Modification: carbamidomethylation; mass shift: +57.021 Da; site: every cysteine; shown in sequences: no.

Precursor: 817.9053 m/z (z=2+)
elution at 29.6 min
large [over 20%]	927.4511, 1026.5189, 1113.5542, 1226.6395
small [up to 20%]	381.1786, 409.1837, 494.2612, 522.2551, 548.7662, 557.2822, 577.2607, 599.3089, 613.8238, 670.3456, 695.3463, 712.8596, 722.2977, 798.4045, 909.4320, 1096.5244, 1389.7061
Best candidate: SSAYLSVEQACIHR[+14.0157] [probable]
Modifications: methylation on R14; Monoisotopic mass: 1633.7882 Da; Error: +4.8 ppm; Explained intensity: 92%; Backbone bonds with an ion: 8 of 13; Precursor neutral mass: 1633.796 Da
Matched peaks: 1113.55 [y9], 1226.64 [y10], 927.45 [y7], 1026.52 [y8], 798.40 [y6], 670.35 [y5], 599.31 [y4], 1389.71 [y11], 1096.52 [y9-17], 909.43 [y7-18], 557.28 [y9(2+)], 613.82 [y10(2+)], 494.26 [a5], 522.26 [b5], 695.35 [y11(2+)], 548.77 [y9-17(2+)]

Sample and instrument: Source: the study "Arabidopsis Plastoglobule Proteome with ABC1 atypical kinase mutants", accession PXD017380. Organism(s): Arabidopsis thaliana. The digestion used trypsin. Run on Q Exactive.